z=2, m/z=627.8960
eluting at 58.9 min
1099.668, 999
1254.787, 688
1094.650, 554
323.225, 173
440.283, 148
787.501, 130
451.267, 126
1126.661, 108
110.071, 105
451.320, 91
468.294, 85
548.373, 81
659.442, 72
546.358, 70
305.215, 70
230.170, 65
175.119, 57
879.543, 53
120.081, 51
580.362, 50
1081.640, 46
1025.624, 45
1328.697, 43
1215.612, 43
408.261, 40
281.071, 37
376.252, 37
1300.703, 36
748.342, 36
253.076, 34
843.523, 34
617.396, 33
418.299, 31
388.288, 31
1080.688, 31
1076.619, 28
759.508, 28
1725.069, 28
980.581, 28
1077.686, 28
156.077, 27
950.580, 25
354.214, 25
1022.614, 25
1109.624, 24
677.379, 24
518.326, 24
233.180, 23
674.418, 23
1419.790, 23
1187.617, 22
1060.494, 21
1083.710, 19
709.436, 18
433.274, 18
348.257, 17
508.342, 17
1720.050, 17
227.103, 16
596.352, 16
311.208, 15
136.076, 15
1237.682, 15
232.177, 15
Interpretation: (tmtpro)-AGLLQPPVR (99%)
Calculated monoisotopic mass: 1253.7780 Da | Backbone bonds with an ion: 6 of 8 | Residues the ladder does not order: P6-V8
Peak assignments:
  175.119 y1
  468.294 y4
  596.352 y5
  709.436 y6
  879.543 y8
  376.252 b1
  433.274 b2
  546.358 b3
  659.442 b4
  787.501 b5
  354.214 y3-NH3
  451.267 y4-NH3
  348.257 a1
  759.508 a5
  1254.787 prec
  305.215 intact tag

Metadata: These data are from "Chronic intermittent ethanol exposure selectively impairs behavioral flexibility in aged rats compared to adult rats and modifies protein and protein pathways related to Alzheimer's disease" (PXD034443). The sample is from Rattus norvegicus. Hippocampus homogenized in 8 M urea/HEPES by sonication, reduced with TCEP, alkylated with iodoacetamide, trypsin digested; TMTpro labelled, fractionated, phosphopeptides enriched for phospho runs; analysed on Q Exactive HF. Sample conditions: material: hippocampus; time: young adult (8 weeks old at start); tmt mix: ethanol gavage and water gavage rats; fraction: 13. Peptides were produced with trypsin as the protease. The instrument in this experiment was Q Exactive HF.